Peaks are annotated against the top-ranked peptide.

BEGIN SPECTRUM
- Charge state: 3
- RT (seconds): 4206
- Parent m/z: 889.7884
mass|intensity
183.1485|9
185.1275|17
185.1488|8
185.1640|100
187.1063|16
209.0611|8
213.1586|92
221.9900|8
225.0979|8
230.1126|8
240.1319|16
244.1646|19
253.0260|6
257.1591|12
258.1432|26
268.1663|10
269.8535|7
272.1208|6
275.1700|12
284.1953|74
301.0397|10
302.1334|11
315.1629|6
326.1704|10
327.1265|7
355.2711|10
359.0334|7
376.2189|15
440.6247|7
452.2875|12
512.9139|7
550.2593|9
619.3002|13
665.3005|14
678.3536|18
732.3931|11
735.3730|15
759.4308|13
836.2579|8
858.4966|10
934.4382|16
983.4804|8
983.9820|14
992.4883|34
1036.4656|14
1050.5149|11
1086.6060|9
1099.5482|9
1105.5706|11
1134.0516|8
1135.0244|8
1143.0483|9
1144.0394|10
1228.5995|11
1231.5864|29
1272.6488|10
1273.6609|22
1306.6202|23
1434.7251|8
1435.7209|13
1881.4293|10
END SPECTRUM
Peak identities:
mz,ion
185.1275,IA internal
185.1640,a2
187.1063,VS internal
213.1586,b2
225.0979,SH internal
230.1126,TQ internal
257.1591,y2-H2O
258.1432,y2-NH3
275.1700,y2
284.1953,b3
302.1334,SVD internal
326.1704,DPL internal
376.2189,y3
452.2875,b5-H2O
550.2593,PLDSH internal
619.3002,y5
678.3536,PLDSHK internal
732.3931,y6
934.4382,y8
983.4804,y17-H2O(2+)
983.9820,y17-NH3(2+)
992.4883,y17(2+)
1134.0516,y20-H2O(2+)
1143.0483,y20(2+)
1231.5864,y10-H2O
1306.6202,y11
1434.7251,y12
1435.7209,y12 iso1
Leading candidate: VIAVSVDPLDSHKGW[+15.9949]ISDINETQK
Posterior probability: 0.70
Precursor neutral mass: 2666.343 Da

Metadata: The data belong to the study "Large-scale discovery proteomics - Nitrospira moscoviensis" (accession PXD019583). Derived from Nitrospira moscoviensis. Experimental condition: run type: fraction series; strain: M-1; genome: NZ_CP011801.1; material: cells; medium: NOB mineral salts medium with nitrite; setting: membrane bioreactor, steady state; extract: soluble protein fraction, high pH reversed-phase fractionated; fraction: high pH fraction 6. Proteins were proteolysed with trypsin. The experiment used Q Exactive as its mass spectrometer.